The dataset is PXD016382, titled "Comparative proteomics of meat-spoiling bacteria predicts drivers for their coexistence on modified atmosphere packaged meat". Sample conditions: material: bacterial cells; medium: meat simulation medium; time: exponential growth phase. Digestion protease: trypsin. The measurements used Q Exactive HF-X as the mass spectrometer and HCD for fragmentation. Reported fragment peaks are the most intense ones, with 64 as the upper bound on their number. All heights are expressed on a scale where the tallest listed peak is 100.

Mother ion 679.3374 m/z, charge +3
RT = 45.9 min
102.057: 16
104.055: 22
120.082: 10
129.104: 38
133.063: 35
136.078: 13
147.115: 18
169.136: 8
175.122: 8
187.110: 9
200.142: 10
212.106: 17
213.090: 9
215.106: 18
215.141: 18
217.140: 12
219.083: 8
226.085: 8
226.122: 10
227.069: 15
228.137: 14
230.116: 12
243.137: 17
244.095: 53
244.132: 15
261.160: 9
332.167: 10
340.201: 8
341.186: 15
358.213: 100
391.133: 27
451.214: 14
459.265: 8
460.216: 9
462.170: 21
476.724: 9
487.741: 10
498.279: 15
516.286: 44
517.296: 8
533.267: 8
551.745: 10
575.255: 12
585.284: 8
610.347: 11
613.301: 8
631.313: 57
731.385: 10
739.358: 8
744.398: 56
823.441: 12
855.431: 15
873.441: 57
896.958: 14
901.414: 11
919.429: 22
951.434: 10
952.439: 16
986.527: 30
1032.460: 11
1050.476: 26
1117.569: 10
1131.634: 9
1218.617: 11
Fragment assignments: 102.057 immonium E, 104.055 immonium M, 129.104 y1-H2O, 147.115 y1, 212.106 internal PN, 215.141 internal IE-CO, 219.083 internal M(+15.99)A, 226.085 b2-H2O, 227.069 b2-NH3, 243.137 internal IE, 244.095 b2, 244.132 y2-NH3, 261.160 y2, 332.167 internal M(+15.99)AI, 340.201 y3-H2O, 341.186 y3-NH3, 358.213 y3, 391.133 b3, 451.214 b8-H2O++, 459.265 y4, 460.216 b8++, 462.170 b4, 498.279 y5-H2O, 516.286 y5, 575.255 b5, 613.301 y6-H2O, 631.313 y6, 744.398 y7, 823.441 y15++, 855.431 y8-H2O, 873.441 y8, 896.958 y16++, 901.414 b8-H2O, 919.429 b8, 986.527 y9, 1032.460 b9-H2O, 1050.476 b9, 1117.569 y10, 1218.617 y11
First choice: DQM(+15.99)AIDKTMIELDGTPNK [high, 99%]
Modified residues: oxidation on M3
Precursor mass error: +14.8 ppm
Share of listed intensity explained: 76%
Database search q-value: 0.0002
Order taken from the database: D1-Q2, D6-K7